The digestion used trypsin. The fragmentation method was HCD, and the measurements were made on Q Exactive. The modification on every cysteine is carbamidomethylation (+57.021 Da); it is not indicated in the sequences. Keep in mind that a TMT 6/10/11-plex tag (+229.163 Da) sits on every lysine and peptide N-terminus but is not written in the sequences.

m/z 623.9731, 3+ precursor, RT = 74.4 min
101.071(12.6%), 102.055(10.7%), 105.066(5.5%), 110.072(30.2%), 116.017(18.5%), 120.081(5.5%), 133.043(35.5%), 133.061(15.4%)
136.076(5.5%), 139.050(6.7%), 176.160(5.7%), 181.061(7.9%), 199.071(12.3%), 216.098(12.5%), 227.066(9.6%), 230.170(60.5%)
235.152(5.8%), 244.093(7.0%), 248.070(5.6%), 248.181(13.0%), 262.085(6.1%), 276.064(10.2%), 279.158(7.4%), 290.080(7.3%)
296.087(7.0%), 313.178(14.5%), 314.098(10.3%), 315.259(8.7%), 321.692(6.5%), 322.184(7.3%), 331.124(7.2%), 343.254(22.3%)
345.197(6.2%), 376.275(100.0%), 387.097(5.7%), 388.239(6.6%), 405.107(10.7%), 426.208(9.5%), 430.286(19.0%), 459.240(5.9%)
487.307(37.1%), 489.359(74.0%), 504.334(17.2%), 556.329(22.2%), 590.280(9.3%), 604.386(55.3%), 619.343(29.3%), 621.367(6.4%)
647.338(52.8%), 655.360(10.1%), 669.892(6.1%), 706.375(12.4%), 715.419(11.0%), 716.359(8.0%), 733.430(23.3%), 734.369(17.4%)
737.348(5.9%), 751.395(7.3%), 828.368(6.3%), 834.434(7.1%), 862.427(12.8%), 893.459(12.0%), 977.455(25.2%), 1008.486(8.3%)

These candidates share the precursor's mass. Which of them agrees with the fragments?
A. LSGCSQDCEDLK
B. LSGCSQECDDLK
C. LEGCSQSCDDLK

The answer is A, LSGCSQDCEDLK.

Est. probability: 99%
Peak labels:
y1 +K 376.275
y2 +L 489.359
y3 +D 604.386
y4 +E 733.430
y5 +C 893.459
y6 +D 1008.486
b1 +L 343.254
b2 +S 430.286
b3 +G 487.307
b4 +C 647.338
b5 +S 734.369
b6 +Q 862.427
b7 +D 977.455
y4-H2O 715.419
b5-H2O 716.359
a1 315.259
a4 619.343
a5 706.375
a6 834.434
int SQ 216.098
int QD 244.093
int CS 248.070
int CE-CO 262.085
int DC 276.064
int CE 290.080
int SQD 331.124
int DCE-H2O 387.097
int DCE 405.107
imm. Q 101.071
imm. E 102.055
imm. C(cam) 133.043
tag ion 230.170